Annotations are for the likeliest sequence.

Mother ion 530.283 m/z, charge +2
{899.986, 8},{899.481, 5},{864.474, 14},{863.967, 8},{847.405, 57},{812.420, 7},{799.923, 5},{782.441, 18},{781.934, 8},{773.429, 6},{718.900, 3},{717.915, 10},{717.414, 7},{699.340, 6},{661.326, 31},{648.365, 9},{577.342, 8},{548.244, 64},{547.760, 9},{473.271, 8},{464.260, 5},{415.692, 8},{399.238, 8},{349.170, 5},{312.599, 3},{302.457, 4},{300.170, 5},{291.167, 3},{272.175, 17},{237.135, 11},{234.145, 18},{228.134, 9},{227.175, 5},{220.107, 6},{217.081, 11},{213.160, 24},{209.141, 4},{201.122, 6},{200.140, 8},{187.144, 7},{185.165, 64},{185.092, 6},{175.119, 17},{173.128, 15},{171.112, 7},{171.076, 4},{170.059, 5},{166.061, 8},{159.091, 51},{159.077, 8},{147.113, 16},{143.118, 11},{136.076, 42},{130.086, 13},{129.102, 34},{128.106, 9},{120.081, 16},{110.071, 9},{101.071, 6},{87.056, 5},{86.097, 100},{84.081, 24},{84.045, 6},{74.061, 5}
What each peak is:
y1 175.119
y5 548.244
y6 661.326
y7 847.405
b2 213.160
b3 399.238
y7-NH3 2+ 415.692
a2 185.165
internal-LG-CO 143.118
internal-LG 171.112
internal-WL-CO 272.175
internal-WL 300.170
imm(L/I) 86.097
imm(N) 87.056
imm(W) 159.091
Best candidate: IVWLGNSDR - 99%
Elemental formula: C47H74N14O14 | Calculated monoisotopic mass: 1058.5509 Da | Residues the ladder does not order: I1-V2, G5-D8

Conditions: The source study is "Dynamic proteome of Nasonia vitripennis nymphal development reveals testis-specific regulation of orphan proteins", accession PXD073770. The origin of the sample is Nasonia vitripennis. The protein sample was treated with trypsin for digestion. Mass spectrometer: Q Exactive HF.